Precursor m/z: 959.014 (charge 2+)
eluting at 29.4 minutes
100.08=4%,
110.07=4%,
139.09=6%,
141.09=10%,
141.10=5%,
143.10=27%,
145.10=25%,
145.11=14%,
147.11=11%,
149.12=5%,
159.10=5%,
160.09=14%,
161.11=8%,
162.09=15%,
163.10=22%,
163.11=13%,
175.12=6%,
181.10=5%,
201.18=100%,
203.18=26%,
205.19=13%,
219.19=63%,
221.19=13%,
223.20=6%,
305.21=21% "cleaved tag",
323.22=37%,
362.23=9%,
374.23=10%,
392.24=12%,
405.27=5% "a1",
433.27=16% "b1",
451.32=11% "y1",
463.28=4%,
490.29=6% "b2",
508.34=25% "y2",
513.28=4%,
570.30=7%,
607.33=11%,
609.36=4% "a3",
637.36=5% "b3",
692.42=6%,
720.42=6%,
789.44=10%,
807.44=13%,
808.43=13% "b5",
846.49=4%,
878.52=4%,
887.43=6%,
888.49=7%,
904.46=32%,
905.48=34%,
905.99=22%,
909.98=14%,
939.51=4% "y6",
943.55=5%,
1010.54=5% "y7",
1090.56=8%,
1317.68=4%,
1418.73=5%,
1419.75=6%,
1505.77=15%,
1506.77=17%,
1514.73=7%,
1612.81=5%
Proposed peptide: [iTRAQ8plex]-QGFGNVATNTDGK[iTRAQ8plex]
Confidence: good
Other possibilities: n/a
PTMs: an iTRAQ 8-plex tag on the N-terminus and an iTRAQ 8-plex tag on K13
Molecular formula: C68[13C]14H133N23[15N]2O27
Theoretical neutral mass: 1916.0213 Da
Explained intensity: 13%
Backbone bonds with an ion: 8 of 12
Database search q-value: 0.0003
Protein: Fibrinogen beta chain (FGB, P02675)
Residues: 301-313
Organism: Homo sapiens
Observed mass: 1916.013 Da

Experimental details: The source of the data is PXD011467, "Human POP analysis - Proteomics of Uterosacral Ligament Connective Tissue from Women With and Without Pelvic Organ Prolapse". Species: Homo sapiens. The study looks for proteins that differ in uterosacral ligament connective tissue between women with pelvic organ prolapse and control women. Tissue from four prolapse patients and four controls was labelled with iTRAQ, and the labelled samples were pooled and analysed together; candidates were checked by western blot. Recorded for this sample: material: uterosacral ligament connective tissue. Enzyme: trypsin. Acquisition instrument: Q Exactive.